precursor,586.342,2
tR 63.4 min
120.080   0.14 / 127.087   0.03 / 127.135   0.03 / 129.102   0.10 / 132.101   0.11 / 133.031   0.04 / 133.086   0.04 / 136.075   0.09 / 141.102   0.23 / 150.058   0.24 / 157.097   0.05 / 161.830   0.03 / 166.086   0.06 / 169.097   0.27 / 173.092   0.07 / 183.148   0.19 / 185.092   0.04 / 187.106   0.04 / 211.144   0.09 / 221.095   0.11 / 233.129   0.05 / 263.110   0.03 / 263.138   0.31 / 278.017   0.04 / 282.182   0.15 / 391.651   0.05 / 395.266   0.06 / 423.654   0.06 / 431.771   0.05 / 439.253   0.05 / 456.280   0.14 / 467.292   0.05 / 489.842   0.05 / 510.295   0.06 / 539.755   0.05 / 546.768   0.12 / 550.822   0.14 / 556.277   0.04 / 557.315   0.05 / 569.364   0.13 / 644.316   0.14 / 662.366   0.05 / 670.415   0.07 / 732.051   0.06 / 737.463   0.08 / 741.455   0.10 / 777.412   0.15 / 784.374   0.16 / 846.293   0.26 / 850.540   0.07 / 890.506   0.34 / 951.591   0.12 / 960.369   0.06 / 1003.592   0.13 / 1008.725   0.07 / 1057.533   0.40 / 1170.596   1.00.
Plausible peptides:
- APILDKVLTAM (confidence 99%)
Elemental formula: C53H94N12O15S | Backbone bonds with an ion: 9 of 10 | Protein's organism: Homo sapiens | Residues the ladder does not order: K6-V7
Fragment matches:
- y1, 150.06
- y2, 221.10
- y7, 777.41
- y8, 890.51
- y9, 1003.59
- y10^2, 550.82
- b2, 169.10
- b3, 282.18
- b4, 395.27
- b5, 510.30
- b7, 737.46
- b8, 850.54
- b9, 951.59
- b9-H2O^2, 467.29
- a2, 141.10
- internal-PILD, 439.25
- internal-LDKV, 456.28

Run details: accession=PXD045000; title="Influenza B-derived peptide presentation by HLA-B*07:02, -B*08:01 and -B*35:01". Taxon: Homo sapiens. Sample conditions: strain: C1R.B*07:02; material: B-lymphoblastoid cells; genotype: transfected with HLA-B*07:02; treatment: uninfected; extract: HLA class I peptides immunopurified with W6/32 antibody; fraction: pool 7. The peptides under study were measured in the absence of a protease digestion step. The experiment used Q Exactive as its mass spectrometer.